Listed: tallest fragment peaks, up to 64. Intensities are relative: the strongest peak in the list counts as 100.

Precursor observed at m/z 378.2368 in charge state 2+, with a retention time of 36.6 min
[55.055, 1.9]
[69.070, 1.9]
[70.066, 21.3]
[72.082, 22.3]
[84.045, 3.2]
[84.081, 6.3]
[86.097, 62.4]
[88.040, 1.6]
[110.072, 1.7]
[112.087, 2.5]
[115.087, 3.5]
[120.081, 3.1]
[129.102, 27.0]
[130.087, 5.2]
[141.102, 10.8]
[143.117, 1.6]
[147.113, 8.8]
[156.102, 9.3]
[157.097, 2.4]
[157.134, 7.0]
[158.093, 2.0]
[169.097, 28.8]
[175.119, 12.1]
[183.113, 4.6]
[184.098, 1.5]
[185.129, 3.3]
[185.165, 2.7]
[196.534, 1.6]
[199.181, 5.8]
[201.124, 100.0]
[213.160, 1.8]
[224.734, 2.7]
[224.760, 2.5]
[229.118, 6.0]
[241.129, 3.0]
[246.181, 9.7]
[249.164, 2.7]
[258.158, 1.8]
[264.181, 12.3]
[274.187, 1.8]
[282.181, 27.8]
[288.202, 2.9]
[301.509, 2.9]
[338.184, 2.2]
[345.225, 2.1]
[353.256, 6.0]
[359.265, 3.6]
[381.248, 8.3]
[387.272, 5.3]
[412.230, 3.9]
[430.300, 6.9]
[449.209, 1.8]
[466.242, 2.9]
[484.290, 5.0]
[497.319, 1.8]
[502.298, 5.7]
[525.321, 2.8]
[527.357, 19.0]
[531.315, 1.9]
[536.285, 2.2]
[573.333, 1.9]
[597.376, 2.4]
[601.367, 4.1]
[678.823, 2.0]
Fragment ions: a2 at 201.124; immonium L/I at 86.097; internal PA at 169.097; internal IPA at 282.181; y1-H2O at 129.102; immonium V at 72.082; immonium P at 70.066; y5 at 527.357; y5^2 at 264.181; internal PA-CO at 141.102; y2 at 246.181; y1 at 147.113; internal PAIV at 381.248; internal AI-CO at 157.134; y4 at 430.300; immonium K-NH3 at 84.081; b2 at 229.118; y1-NH3 at 130.087; y3 at 359.265; internal AI at 185.129; internal IV-CO at 185.165; internal IV at 213.160; a1 at 88.040
First choice: DIPAIVK [good]
Modified residues: none
Molecular formula: C35H62N8O10
Calculated monoisotopic mass: 754.4589 Da
Matched intensity: 75%
Backbone bonds with an ion: 5 of 6
Species: Streptomyces peucetius
Order not fixed by the main ion series: D1-I2

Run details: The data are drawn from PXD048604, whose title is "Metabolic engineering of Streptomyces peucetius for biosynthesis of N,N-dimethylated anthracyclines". Sample from Streptomyces peucetius subsp. caesius. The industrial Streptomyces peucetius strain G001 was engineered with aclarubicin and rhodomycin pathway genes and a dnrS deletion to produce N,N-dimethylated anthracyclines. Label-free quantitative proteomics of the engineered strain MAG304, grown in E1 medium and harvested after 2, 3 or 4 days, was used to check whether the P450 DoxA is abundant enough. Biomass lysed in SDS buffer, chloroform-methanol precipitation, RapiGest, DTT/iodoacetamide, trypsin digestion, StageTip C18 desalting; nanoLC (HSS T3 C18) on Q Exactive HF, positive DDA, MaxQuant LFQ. The digesting enzyme was trypsin. Note that the data were acquired on Q Exactive HF with HCD fragmentation.